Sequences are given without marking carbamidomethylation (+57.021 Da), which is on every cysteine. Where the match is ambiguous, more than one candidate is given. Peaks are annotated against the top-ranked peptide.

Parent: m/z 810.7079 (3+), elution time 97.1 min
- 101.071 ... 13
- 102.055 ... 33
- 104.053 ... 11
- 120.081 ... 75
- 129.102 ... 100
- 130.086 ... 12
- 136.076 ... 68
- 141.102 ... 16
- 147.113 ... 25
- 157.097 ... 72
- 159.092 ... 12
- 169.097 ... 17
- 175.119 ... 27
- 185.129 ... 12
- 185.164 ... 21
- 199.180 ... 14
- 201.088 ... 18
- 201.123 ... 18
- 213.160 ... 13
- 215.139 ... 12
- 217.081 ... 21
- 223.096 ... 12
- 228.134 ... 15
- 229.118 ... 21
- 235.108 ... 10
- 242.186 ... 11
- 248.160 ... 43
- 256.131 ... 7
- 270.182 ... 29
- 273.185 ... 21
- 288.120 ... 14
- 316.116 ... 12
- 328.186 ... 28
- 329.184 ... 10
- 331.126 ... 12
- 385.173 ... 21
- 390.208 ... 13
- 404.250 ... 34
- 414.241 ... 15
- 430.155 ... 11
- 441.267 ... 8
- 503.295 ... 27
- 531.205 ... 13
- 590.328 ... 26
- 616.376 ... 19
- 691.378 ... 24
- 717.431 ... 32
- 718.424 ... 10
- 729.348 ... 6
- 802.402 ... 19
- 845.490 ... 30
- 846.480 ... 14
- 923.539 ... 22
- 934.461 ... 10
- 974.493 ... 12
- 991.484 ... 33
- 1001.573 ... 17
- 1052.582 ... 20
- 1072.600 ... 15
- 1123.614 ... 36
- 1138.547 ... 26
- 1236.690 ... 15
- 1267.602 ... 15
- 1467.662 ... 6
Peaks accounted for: 147.11 y1 +K | 248.16 y2 +T | 404.25 y4 +GV | 590.33 y5 +W | 691.38 y6 +T | 934.46 y8 +NE | 991.48 y9 +G | 1138.55 y10 +F | 1267.60 y11 +E | 1467.66 y13 +AE | 157.10 b1 +(carb)-L | 270.18 b2 +I | 729.35 b6 | 130.09 y1-NH3 | 802.40 y7-H2O | 129.10 a1 | 242.19 a2 | 201.09 internal EA | 201.12 internal VT | 215.14 internal IT | 235.11 internal AY | 316.12 internal DEA | 329.18 internal ITN | 331.13 internal TND | 430.16 internal NDEA | 102.06 imm(E) | 120.08 imm(F) | 136.08 imm(Y) | 159.09 imm(W)
Peptide matches:
  (carb)-LITNDEAYAEEFGNETWGVTK (0.99)
Mods: carbamylation on the N-terminus
Observed mass: 2429.102 Da
Stretches of unproven order: T3-E6, A7-Y8, A9-E10, N14-E15, G18-V19

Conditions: Sample origin: Homo sapiens. Recorded for this sample: material: liver tissue; method: LC-MS/MS, Q Exactive HF. Note that fragmentation was by HCD.